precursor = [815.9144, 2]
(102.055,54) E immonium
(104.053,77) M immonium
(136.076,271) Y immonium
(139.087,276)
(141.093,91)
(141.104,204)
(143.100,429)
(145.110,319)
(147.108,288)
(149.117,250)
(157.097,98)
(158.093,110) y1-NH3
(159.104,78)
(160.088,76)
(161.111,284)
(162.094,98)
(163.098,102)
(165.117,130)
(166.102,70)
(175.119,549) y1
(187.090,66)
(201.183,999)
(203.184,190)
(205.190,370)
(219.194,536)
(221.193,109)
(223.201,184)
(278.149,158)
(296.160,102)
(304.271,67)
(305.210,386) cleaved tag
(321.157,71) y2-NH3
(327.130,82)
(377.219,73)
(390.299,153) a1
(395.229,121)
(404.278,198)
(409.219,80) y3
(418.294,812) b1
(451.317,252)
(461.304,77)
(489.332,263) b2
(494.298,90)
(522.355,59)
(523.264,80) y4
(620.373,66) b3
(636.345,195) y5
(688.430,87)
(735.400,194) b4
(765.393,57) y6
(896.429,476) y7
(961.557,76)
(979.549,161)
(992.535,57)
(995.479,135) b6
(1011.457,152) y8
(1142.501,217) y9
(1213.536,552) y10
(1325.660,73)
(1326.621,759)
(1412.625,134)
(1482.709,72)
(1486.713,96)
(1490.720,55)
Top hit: (+304.21)-LAMDMEINAYR (prob. 99%)
Modifications: an iTRAQ 8-plex tag on the N-terminus; Precursor mass error: -1.2 ppm; Share of listed intensity explained: 38%; Backbone bonds with an ion: 9 of 10; Protein: Lamin B1 (A0A3Q1GBL5); Organism: Acanthochromis polyacanthus

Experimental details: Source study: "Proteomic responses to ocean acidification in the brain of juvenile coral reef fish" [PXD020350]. Species: Acanthochromis polyacanthus. Sample conditions: material: whole brain; time: juvenile, 5 weeks old; extract: protein, tryptic peptides, SCX fractionated; mixed channels: control and elevated CO2 (short-term, long-term, inter-generational) for sensitive and tolerant parental phenotypes. Enzyme used for proteolysis: trypsin. Source instrument: Q Exactive HF.